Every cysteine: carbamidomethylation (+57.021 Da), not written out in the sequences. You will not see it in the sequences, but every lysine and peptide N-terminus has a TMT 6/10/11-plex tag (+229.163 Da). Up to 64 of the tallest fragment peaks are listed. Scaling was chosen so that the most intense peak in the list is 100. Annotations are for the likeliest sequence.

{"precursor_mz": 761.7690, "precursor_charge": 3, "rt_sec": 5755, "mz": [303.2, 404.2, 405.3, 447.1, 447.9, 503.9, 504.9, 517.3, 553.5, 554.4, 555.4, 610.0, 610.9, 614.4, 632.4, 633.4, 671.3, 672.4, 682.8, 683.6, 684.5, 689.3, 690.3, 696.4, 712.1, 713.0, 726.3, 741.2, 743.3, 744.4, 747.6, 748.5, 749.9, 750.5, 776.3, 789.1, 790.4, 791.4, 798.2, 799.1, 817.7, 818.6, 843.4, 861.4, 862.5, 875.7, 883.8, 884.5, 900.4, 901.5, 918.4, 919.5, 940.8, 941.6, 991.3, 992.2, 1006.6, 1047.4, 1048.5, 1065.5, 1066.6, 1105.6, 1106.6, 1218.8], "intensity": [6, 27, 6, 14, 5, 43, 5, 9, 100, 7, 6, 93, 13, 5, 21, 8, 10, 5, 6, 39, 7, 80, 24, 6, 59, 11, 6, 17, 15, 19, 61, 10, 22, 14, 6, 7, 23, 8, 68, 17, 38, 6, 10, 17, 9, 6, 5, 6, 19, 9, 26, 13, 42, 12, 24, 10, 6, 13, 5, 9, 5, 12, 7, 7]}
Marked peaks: y2 (303.2); y3 (404.2); y3 M+1 (405.3); b7(2+) (503.9); y4 (517.3); b8(2+) (553.5); b3 (555.4); b9(2+) (610.0); y5-H2O (614.4); y5 (632.4); y5 M+1 (633.4); y6-H2O (671.3); b10(2+) (683.6); y6 (689.3); y6 M+1 (690.3); b11(2+) (712.1); b12(2+) (747.6); b13-H2O(2+) (789.1); y7 (790.4); y7 M+1 (791.4); b13(2+) (798.2); b14-H2O(2+) (817.7); y8-H2O (843.4); y8 (861.4); y8 M+1 (862.5); y9-H2O (900.4); y9-H2O M+1 (901.5); y9 (918.4); y9 M+1 (919.5); b16(2+) (940.8); b17(2+) (991.3); b7 (1006.6); y10 (1065.5); y10 M+1 (1066.6); b8 (1105.6); b8 M+1 (1106.6); b9 (1218.8)
Assignment: VPEPQILVIFGATGDLTQR, probability 99%
Mods: only the fixed ones
Elemental formula: C101[13C]4H172N25[15N]O30
Calculated monoisotopic mass: 2282.2837 Da
Bonds covered: 12 of 18
Protein: Glucose-6-phosphate 1-dehydrogenase (zwf, P29686)
Protein positions: 19-37
Observed mass: 2282.285 Da

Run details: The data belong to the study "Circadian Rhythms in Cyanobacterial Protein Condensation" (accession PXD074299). The sample derives from Synechococcus elongatus PCC 7942 = FACHB-805. The sample: strain: PCC 7942; time: dawn; extract: soluble supernatant fraction. For digestion, trypsin was used. Acquisition details: instrument Orbitrap Fusion Lumos, fragmentation CID. Fragment m/z values are accurate only to about 0.5.